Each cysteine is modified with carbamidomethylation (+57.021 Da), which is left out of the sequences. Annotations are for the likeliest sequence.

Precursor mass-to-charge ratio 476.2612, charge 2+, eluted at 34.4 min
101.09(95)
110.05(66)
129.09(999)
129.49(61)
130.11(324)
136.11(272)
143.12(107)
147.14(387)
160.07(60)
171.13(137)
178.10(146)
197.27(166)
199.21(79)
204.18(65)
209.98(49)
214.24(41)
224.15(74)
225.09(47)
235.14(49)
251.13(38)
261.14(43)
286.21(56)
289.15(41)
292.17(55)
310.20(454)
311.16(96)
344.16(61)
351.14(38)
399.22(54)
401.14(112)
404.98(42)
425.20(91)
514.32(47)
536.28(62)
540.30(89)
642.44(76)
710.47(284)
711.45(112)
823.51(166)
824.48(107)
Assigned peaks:
147.14: y1 +K
310.20: y2 +Y
425.20: y3 +D
540.30: y4 +D
710.47: y6 +GL
823.51: y7 +L
642.44: b6
129.09: y1-H2O
292.17: y2-H2O
224.15: b2-H2O
101.09: a1
214.24: a2
136.11: immonium Y
711.45: y6 iso1
824.48: y7 iso1
Possible sequences:
* KLGLDDYK	near certain, 99%
Share of listed intensity explained: 62%; Cleavages seen: 6 of 7; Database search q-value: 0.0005; Neutral mass: 950.508 Da

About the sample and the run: The digest was prepared with trypsin. The technique used to fragment the peptides was HCD. Fragment tolerance: 0.5 m/z.